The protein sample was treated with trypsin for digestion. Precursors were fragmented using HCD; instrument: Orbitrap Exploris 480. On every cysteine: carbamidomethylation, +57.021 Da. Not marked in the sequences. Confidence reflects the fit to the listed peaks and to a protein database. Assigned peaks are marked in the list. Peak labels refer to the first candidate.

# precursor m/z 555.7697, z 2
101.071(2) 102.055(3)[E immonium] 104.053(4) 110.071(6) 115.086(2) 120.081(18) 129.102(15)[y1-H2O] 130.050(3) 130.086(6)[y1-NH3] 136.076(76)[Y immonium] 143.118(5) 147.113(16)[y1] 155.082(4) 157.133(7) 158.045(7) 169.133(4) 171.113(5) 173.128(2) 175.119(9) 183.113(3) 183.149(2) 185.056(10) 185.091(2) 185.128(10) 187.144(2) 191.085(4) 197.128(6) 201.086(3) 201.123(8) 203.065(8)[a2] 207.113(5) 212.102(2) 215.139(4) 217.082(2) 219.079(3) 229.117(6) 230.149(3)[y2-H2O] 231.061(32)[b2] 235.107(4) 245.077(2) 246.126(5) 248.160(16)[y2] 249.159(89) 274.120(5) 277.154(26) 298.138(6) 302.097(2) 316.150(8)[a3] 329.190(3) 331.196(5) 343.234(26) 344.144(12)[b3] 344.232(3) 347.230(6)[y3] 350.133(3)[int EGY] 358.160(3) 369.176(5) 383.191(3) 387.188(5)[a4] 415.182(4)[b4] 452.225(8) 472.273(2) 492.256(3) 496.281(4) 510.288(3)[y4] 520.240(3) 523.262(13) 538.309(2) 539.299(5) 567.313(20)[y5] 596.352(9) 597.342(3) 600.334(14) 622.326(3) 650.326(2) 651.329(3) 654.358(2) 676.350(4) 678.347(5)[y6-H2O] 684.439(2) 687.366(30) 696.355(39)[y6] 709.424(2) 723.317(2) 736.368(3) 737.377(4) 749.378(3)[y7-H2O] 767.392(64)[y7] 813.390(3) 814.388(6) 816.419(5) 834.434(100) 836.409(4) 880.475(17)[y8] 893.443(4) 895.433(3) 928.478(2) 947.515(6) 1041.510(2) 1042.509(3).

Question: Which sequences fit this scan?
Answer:
1. N(+0.98)DLAEGYVTK: near certain

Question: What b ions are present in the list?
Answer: b2, b3 and b4.

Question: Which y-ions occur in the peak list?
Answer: y1, y2, y3, y4, y5, y6, y7 and y8.